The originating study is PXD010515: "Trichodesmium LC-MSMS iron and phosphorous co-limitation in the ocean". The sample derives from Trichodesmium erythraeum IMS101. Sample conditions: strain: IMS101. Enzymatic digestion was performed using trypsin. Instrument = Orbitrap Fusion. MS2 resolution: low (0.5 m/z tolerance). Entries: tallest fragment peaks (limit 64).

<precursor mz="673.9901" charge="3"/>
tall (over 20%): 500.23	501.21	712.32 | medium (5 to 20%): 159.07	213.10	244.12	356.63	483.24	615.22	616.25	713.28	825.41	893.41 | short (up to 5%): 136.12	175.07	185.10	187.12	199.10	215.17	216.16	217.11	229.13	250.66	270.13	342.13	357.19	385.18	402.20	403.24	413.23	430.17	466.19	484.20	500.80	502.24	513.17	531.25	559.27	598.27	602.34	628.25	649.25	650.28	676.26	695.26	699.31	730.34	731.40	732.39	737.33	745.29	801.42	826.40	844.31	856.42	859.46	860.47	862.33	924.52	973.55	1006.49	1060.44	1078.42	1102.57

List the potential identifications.
SVGWWTYSEVLPDPNNR
Assignment confidence: 99%

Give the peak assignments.
136.12 (imm. Y), 159.07 (imm. W), 175.07 (y1), 187.12 (b2), 244.12 (b3), 385.18 (y3-H2O), 403.24 (y3), 430.17 (b4), 483.24 (y4-NH3), 500.23 (y4), 615.22 (y5), 695.26 (y6-NH3), 699.31 (b6-H2O), 712.32 (y6), 713.28 (y6 13C), 825.41 (y7), 826.40 (y7 13C), 862.33 (b7-H2O), 924.52 (y8), 1078.42 (b9-H2O)

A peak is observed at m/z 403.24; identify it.
It is y3 at m/z 403.24: the last 3 residues (NNR), charge 1+.

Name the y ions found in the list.
y1, y3, y4, y5, y6, y7 and y8.

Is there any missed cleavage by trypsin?
No missed sites.

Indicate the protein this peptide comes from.
Glucose-methanol-choline oxidoreductase (Tery_0275, Q119R7), residues 364 to 380.